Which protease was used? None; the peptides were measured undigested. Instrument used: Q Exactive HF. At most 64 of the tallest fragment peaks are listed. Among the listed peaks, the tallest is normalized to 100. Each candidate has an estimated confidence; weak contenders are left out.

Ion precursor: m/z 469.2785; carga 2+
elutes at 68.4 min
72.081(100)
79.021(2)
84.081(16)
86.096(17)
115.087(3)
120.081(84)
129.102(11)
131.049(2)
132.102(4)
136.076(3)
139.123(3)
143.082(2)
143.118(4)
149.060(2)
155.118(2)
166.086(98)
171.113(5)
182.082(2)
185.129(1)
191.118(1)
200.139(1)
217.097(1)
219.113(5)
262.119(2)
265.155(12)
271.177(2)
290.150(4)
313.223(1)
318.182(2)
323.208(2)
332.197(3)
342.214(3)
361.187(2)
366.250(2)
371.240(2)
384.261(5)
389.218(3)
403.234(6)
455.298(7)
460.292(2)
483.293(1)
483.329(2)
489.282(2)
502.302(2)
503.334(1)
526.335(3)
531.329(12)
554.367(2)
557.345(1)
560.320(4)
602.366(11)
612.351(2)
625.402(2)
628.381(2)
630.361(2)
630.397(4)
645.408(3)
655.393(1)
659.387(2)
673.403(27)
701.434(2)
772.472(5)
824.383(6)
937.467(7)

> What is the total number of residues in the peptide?
A total of 9 residues.

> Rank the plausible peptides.
AAKLAFAVF (confident, 99%)

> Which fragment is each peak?
72.081 = immonium V | 166.086 = y(1) | 120.081 = immonium F | 673.403 = b(7) | 86.096 = immonium L/I | 84.081 = immonium K-17 | 265.155 = y(2) | 602.366 = b(6) | 455.298 = b(5) | 403.234 = int LAFA | 219.113 = int AF | 384.261 = b(4) | 772.472 = b(8) | 171.113 = int AV | 143.118 = int AV-28 | 290.150 = int AFA | 645.408 = a(7) | 115.087 = a(2) | 332.197 = int LAF | 389.218 = int AFAV | 366.250 = b(4)-18 | 460.292 = int KLAF | 271.177 = b(3) | 143.082 = b(2) | 318.182 = y(3)-18 | 655.393 = b(7)-18 | 200.139 = int AK | 191.118 = int AF-28 | 313.223 = int AKL | 185.129 = int LA

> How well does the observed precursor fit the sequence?
The computed m/z is 469.2789; the error is therefore -0.9 ppm.